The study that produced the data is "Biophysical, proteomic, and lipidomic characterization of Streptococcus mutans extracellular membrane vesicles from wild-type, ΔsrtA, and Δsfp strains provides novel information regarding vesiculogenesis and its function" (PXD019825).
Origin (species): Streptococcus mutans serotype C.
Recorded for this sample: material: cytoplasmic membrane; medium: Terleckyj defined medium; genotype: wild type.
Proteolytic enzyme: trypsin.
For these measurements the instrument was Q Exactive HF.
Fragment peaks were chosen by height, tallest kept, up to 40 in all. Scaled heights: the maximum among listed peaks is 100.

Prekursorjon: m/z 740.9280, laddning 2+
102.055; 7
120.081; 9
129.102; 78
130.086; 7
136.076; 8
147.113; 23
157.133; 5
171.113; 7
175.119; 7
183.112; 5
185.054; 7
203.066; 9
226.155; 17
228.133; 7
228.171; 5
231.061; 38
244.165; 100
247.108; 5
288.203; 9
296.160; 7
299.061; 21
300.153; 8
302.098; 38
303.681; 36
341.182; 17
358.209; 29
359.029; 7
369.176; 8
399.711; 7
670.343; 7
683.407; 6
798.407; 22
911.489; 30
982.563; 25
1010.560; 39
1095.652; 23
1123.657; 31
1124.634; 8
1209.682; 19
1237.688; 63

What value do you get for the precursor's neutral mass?
Applying (m/z − 1.00728) × 2 yields 1479.841 Da.

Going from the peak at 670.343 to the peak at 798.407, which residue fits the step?
A residue mass of 128.059, that of glutamine (Q), matches the observed gap of 128.064.

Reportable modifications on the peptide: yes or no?
No.

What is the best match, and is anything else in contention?
- DREGIVQLVINPK (99%)

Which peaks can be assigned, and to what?
m/z 244.17: y2
m/z 129.10: y1-H2O
m/z 1237.69: b11
m/z 1010.56: b9
m/z 1123.66: b10
m/z 911.49: b8
m/z 358.21: y3
m/z 982.56: a9
m/z 147.11: y1
m/z 1095.65: a10
m/z 798.41: b7
m/z 226.16: y2-H2O
m/z 341.18: y3-NH3
m/z 300.15: int EGI
m/z 670.34: b6
m/z 171.11: int GI
m/z 130.09: y1-NH3
m/z 228.13: int VQ
m/z 399.71: b7^2+
m/z 102.06: Imm-E
m/z 683.41: y12^2+

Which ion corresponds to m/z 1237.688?
What appears at m/z 1237.688 is b11, namely the first 11 residues (DREGIVQLVIN), charge 1+.